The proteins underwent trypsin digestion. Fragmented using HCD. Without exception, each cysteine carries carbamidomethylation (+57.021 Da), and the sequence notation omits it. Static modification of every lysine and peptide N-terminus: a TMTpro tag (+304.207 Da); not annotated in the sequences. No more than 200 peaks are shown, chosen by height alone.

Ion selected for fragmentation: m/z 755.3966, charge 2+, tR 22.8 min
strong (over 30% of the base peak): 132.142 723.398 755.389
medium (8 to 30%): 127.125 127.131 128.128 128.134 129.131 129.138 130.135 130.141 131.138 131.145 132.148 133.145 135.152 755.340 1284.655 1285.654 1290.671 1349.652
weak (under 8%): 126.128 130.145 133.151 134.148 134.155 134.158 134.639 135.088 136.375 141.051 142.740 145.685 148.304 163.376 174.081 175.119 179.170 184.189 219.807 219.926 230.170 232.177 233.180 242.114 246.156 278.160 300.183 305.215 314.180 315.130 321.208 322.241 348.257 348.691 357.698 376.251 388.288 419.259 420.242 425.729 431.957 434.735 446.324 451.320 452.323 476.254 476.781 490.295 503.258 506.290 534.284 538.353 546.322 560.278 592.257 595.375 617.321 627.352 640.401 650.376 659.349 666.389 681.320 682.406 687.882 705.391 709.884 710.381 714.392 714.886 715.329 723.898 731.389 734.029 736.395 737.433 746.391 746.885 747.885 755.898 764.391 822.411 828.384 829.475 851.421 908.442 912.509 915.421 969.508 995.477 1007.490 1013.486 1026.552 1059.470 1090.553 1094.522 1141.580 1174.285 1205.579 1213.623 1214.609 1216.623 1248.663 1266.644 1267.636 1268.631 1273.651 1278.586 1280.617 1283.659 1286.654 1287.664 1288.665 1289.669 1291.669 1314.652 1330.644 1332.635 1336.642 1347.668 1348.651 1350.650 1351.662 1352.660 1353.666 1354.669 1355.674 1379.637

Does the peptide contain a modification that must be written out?
Yes, the peptide has oxidation on M3.

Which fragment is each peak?
y1 = 451.320 | y2 = 538.353 | y3 = 595.375 | y4 = 682.406 | y5 = 829.475 | y7 = 1090.553 | b1 = 420.242 | b2 = 534.284 | b3 = 681.320 | b4 = 828.384 | b5 = 915.421 | b7 = 1059.470 | y6-CH4SO = 912.509 | y7-CH4SO = 1026.552 | b3-CH4SO = 617.321 | b4-CH4SO = 764.391 | b5-CH4SO = 851.421 | b6-CH4SO = 908.442 | b7-CH4SO = 995.477 | a2 = 506.290 | precursor-CH4SO^2 = 723.398 | precursor-H2O^2 = 746.391 | intact tag = 305.215 | reporter ion = 126.128 | reporter ion = 127.125 | reporter ion = 127.131 | reporter ion = 128.128 | reporter ion = 128.134 | reporter ion = 129.131 | reporter ion = 129.138 | reporter ion = 130.135 | reporter ion = 130.141 | reporter ion = 130.145 | reporter ion = 131.138 | reporter ion = 131.145 | reporter ion = 132.142 | reporter ion = 132.148 | reporter ion = 133.145 | reporter ion = 133.151 | reporter ion = 134.148 | reporter ion = 134.155 | reporter ion = 134.158 | reporter ion = 135.152 | y1 M+1 = 452.323 | precursor-CH4SO^2 M+1 = 723.898

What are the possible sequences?
DNM[+15.9949]FSGSK, secure, 99%